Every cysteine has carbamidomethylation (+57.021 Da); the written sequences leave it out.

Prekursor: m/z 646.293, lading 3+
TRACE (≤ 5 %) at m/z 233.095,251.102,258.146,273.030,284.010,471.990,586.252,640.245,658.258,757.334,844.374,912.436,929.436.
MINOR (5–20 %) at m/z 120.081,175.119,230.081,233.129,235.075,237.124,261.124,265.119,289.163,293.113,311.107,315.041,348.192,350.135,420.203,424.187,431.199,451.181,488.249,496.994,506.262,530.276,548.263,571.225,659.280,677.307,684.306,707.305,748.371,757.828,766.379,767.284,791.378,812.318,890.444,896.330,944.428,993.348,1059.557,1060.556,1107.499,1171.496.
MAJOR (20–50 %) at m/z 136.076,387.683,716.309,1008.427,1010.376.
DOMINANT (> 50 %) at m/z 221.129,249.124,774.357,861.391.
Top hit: TFVGTPYYM(+15.99)SPEQMNR (prob. 0.99)
Mods: oxidation on M9 | Formula: C85H125N21O27S2 | Calculated monoisotopic mass: 1935.8495 Da | Intensity explained: 75% | Backbone bonds with an ion: 12 of 15 | Species: Homo sapiens | Measured neutral mass: 1935.857 Da
Peak identities: {"imm(F)": 120.081, "imm(Y)": 136.076, "y1": 175.119, "a2": 221.129, "internal-PY-CO": 233.129, "internal-M(+15.99)S": 235.075, "b2": 249.124, "internal-VGT": 258.146, "internal-PY": 261.124, "y2": 289.163, "internal-YM(+15.99)": 311.107, "b3": 348.192, "y6 2+": 387.683, "y3": 420.203, "internal-PYY": 424.187, "y7 2+": 431.199, "b5-H2O": 488.249, "b5": 506.262, "y4": 548.263, "internal-PYYM(+15.99)": 571.225, "y9 2+": 586.252, "internal-PYYM(+15.99)S": 658.258, "y5": 677.307, "y11-CH4SO 2+": 684.306, "y11-H2O 2+": 707.305, "y11 2+": 716.309, "b7-H2O": 748.371, "y6-NH3": 757.334, "y12-H2O 2+": 757.828, "b7": 766.379, "y6": 774.357, "y7": 861.391, "b8": 929.436, "y8-CH4SO": 944.428, "y8": 1008.427, "y9-CH4SO": 1107.499, "y9": 1171.496}

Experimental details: The analysed material came from Homo sapiens. Proteolysis: trypsin. Fragment ions were generated by HCD.